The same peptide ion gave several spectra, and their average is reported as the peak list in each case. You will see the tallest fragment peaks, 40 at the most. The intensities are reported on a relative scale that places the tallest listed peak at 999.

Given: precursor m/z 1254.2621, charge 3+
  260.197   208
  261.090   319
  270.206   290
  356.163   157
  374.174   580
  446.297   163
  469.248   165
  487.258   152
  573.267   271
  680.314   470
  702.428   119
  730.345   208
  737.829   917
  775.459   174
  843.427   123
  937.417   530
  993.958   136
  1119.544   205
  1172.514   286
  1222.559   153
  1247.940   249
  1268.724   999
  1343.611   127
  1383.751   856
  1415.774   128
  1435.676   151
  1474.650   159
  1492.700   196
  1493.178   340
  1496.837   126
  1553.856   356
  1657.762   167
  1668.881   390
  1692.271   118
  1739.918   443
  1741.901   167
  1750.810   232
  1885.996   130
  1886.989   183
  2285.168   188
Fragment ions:
737.829	b12 2+
937.417	b16 2+
680.314	b11 2+
1493.178	y27-NH3 2+ iso1
573.267	b9 2+
260.197	y2
1492.700	y27-NH3 2+
775.459	y7
446.297	y4
1474.650	b12
1222.559	b21 2+
993.958	b17 2+
Suggested sequence: MFNRPNRNDVDDGVQDIQN[Deamidated]DVN[Deamidated]QLADSLESVLK
Match probability: 90%
Other contenders: none found
Modifications: deamidation on N19 and deamidation on N22 | Molecular formula: C156H250N46O60S | Theoretical neutral mass: 3759.7646 Da | Residues the ladder does not order: M1-D9, V10-D11, G13-D16, Q18-V21, N22-D26, S27-E29, S30-V31, L32-K33

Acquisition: Taxonomy: Escherichia coli. Fragmentation was done with HCD.